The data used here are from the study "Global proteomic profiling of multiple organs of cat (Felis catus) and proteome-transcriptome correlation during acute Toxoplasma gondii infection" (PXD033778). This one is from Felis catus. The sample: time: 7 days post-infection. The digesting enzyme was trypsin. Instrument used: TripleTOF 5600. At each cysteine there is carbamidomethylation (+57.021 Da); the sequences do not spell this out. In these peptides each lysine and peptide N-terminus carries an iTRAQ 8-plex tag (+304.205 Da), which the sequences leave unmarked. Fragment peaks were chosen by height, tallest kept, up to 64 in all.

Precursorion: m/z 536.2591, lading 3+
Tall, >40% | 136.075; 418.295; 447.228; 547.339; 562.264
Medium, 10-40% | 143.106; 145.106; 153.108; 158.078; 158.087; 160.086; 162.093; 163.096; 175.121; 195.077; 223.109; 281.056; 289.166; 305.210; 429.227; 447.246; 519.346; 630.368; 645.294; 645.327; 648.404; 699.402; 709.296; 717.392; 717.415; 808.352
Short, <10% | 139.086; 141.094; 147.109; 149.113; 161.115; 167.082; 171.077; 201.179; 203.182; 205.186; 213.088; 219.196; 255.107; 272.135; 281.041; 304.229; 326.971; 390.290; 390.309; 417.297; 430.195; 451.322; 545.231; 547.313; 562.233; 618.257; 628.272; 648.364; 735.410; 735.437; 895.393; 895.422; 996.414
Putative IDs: {"IETSYM[Oxidation]DGTNR": 0.99}
Formula: C59[13C]7H107N18[15N]O25S; Monoisotopic mass: 1605.7611 Da; Precursor mass error: -3.5 ppm; Share of listed intensity explained: 54%; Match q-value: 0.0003; Source protein: Nidogen 1 (NID1, A0ABI7YTU5); Residues: 1087-1097; Organism: Felis catus; Observed mass: 1605.755 Da; Residues whose order the peaks leave open: T3-S4, G8-T9
Peak identities:
imm. Y 136.08
y1 175.12
y2-NH3 272.14
y2 289.17
cleaved tag 305.21
a1 390.31
b1 418.30
y4-H2O 429.23
y4 447.23
a2 519.35
y5-NH3 545.23
b2 547.34
y5 562.26
b3-H2O 630.37
y6-CH4SO 645.29
y6 709.30
b4-H2O 717.42
b4 735.41
y8-CH4SO 895.39